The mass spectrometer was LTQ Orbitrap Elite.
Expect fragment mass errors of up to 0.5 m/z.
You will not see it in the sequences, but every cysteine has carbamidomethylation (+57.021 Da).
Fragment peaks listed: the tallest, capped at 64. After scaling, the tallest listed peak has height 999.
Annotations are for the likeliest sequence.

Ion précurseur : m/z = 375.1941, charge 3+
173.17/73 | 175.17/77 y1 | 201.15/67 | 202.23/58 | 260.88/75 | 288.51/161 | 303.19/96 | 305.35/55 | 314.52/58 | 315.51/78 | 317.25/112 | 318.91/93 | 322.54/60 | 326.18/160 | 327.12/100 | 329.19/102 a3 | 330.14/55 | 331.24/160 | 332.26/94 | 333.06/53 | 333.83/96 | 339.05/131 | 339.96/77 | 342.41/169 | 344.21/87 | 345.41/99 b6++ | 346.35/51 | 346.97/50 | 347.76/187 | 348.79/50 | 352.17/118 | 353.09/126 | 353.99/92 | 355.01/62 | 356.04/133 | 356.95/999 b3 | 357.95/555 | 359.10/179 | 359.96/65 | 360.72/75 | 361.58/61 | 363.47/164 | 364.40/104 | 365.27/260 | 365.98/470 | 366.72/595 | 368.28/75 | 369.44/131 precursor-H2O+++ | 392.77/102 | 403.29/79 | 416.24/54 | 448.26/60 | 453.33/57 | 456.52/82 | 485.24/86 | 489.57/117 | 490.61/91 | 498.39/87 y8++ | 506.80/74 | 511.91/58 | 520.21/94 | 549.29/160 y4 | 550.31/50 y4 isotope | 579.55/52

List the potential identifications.
1. KNNAM[+15.9949]NFIR 95%

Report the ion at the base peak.
At m/z 356.95: b3, corresponding to the first 3 residues (KNN), charge 1+.